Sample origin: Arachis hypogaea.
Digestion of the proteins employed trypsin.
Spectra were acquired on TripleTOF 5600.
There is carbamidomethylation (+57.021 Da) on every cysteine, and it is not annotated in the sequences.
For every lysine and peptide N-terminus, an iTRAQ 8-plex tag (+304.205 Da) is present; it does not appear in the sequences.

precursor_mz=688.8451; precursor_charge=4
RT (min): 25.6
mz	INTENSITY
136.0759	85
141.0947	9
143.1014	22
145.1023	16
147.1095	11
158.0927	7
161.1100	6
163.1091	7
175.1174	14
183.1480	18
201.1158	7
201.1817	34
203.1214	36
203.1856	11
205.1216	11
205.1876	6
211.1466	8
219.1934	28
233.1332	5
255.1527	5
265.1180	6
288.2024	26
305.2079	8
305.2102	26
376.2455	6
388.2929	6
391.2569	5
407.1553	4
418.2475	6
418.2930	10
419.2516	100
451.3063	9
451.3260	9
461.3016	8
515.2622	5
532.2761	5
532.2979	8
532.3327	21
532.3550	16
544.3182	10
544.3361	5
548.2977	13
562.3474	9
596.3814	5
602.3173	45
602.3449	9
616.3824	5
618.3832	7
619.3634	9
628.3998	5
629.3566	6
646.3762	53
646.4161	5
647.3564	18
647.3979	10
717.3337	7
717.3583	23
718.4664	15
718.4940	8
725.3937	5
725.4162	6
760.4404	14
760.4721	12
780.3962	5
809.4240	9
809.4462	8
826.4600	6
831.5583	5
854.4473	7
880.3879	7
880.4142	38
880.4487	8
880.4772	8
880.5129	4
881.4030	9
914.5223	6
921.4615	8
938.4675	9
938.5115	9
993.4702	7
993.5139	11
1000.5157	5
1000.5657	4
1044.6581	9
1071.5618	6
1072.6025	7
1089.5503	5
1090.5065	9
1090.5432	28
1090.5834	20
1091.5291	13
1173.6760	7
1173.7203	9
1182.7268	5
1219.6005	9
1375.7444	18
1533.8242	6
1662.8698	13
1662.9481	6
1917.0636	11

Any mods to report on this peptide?
No, there is none to report.

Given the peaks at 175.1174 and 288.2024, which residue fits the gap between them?
The match is leucine or isoleucine (L/I): gap 113.0850, residue mass 113.0841.

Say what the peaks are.
  136.0759 imm. Y
  158.0927 y1-NH3
  175.1174 y1
  183.1480 int(PL-CO)
  211.1466 int(PL)
  288.2024 y2
  305.2102 tag ion
  391.2569 a1
  407.1553 int(NYE)
  419.2516 b1
  532.3327 b2
  544.3361 int(KE-H2O)
  562.3474 int(KE)
  602.3173 y5
  618.3832 a3
  629.3566 b3-NH3
  646.3762 b3
  717.3583 y6
  725.4162 int(EYK)
  809.4462 b4
  826.4600 y11 2+
  854.4473 int(EYKE)
  880.4142 y7
  880.4772 b9 2+
  921.4615 b5-NH3
  938.4675 b5
  993.5139 y8
  1090.5432 y9
  1091.5291 y9 isotope
  1219.6005 y10
  1533.8242 b7
  1662.8698 b8

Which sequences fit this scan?
- NINYEYKEPLYDANELR, 99%

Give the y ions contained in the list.
y1, y2, y5, y6, y7, y8, y9, y10 and y11.

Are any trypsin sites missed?
The enzyme failed to cut after K7, giving a count of 1.

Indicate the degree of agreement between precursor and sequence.
The calculated m/z is 688.8655, so the error is -29.6 ppm.

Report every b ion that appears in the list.
b1, b2, b3, b4, b5, b7, b8 and b9.